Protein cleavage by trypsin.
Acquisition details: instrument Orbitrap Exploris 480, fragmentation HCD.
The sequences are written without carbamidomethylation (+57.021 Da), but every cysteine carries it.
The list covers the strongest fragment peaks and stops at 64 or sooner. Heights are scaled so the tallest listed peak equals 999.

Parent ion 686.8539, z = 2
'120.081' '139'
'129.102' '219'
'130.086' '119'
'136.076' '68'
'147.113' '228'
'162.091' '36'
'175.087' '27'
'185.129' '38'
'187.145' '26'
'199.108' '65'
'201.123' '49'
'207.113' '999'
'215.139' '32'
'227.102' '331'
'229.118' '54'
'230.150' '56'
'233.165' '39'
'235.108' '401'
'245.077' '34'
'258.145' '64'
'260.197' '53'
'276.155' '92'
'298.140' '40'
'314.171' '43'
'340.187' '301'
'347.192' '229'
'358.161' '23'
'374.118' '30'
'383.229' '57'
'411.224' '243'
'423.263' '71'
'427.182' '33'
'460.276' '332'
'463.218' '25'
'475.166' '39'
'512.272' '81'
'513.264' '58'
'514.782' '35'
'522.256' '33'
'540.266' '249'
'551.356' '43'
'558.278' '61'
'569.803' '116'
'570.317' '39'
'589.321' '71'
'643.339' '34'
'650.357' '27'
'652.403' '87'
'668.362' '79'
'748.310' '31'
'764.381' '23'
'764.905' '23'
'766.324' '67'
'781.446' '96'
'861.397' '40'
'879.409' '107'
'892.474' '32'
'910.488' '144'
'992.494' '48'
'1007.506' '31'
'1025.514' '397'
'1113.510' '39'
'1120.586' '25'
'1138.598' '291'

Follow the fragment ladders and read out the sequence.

A precursor at m/z 686.8539 with charge 2+ means a neutral mass of 1371.693 Da.

Here is the y series, read from the C-terminus and starting from water plus a proton (19.018):
y1 147.113: +128.095 = K
y2 260.197: +113.084 = L/I
y3 423.263: +163.066 = Y
y4 551.356: +128.093 = K
y5 652.403: +101.047 = T
y6 781.446: +129.043 = E
y7 910.488: +129.042 = E
y8 1025.514: +115.026 = D
y9 1138.598: +113.084 = L/I
Remainder from the last y ion to MH+: 234.10 = perhaps A + Y, or F + S, or H + P (order unknown)

b ions in order from the N-terminus, measured from a proton (1.007):
b2 235.108: +234.101 = perhaps A + Y, or F + S, or H + P (order unknown)
b4 463.218: +228.110 = perhaps D + L/I, or E + V, or M + P (order unknown)
b(n) 1113.510: +650.292 = unidentified residues
(MH+ - H2O) less the final b ion: 241.18 = perhaps K + L/I (order unknown)

Sequence with mass gaps: <234.101>LDEETKYLK. Mass does not tell L from I, so L stands for either.

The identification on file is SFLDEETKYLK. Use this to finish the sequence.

234.101 Da is SF, whose residues add up to 234.100.
Peptide mass: 1371.692 Da (calculated).

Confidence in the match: 99%
Fragment assignments:
147.113: y1
260.197: y2
423.263: y3
551.356: y4
652.403: y5
781.446: y6
910.488: y7
1025.514: y8
513.264: y8++
1138.598: y9
569.803: y9++
643.339: y10++
235.108: b2
463.218: b4
1113.510: b9
129.102: y1-H2O
130.086: y1-NH3
892.474: y7-H2O
1007.506: y8-H2O
1120.586: y9-H2O
207.113: a2
201.123: internal LD-CO
229.118: internal LD
230.150: internal TK
245.077: internal DE
358.161: internal LDE
374.118: internal DEE
475.166: internal DEET
522.256: internal ETKY
120.081: Imm-F
136.076: Imm-Y